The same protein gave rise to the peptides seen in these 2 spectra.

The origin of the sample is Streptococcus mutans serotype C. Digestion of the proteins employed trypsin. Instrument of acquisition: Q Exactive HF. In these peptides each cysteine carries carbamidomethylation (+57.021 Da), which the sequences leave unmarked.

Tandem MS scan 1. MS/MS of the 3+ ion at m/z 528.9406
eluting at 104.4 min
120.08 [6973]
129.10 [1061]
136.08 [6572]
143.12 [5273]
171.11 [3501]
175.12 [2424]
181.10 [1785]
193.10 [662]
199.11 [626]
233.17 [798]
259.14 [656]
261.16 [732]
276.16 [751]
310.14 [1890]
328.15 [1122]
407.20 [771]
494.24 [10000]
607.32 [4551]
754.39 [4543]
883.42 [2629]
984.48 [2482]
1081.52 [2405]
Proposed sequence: GLIGYPTEFLSMTR
Conf.: 99%
Other candidates: none in contention
Fragment ions: 120.08 -> imm(F); 136.08 -> imm(Y); 143.12 -> a2; 171.11 -> b2; 175.12 -> y1; 181.10 -> int(PT-18); 199.11 -> int(PT); 233.17 -> int(FL-28); 259.14 -> y2-17; 261.16 -> int(FL); 276.16 -> y2; 310.14 -> int(PTE-18); 328.15 -> int(PTE); 407.20 -> y3; 494.24 -> y4; 607.32 -> y5; 754.39 -> y6; 883.42 -> y7; 984.48 -> y8; 1081.52 -> y9

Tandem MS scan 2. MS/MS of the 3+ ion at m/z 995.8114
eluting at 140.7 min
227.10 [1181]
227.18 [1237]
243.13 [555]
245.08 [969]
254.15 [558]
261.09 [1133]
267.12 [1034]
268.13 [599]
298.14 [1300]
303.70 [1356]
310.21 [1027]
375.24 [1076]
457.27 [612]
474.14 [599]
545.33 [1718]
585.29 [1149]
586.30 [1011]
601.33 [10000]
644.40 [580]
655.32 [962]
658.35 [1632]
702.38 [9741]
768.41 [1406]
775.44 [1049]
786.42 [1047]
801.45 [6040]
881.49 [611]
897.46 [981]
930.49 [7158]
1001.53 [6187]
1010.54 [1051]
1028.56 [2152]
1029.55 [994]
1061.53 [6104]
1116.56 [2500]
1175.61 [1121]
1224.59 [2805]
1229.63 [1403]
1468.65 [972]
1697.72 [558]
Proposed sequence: ILTLEESLEFLNDDEYMEVTPESIR
Conf.: 99%
Other candidates: none in contention
Fragment ions: 227.10 -> int(PE); 227.18 -> b2; 243.13 -> int(LE); 245.08 -> int(DE); 261.09 -> int(ME); 310.21 -> b3-18; 375.24 -> y3; 457.27 -> int(LTLE); 474.14 -> int(NDDE); 601.33 -> y5; 702.38 -> y6; 768.41 -> b7-18; 786.42 -> b7; 801.45 -> y7; 881.49 -> b8-18; 930.49 -> y8; 1010.54 -> b9-18; 1061.53 -> y9; 1175.61 -> b10; 1224.59 -> y10; 1468.65 -> y12; 1697.72 -> y14
Likely co-fragmented peptide: ALSVNPEAILFDEPTSALDPEMVGEVLK [z=3] - 545.33 -> y5; 644.40 -> y6; 775.44 -> y7; 1001.53 -> y9; 1116.56 -> y10

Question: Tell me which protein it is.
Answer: Large ribosomal subunit assembly factor BipA (typA, A0AAX1JZJ9).

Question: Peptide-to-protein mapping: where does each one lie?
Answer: GLIGYPTEFLSMTR (452-465), ILTLEESLEFLNDDEYMEVTPESIR (567-591).

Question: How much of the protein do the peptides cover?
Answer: Together they cover 39 out of 614 residues (6%).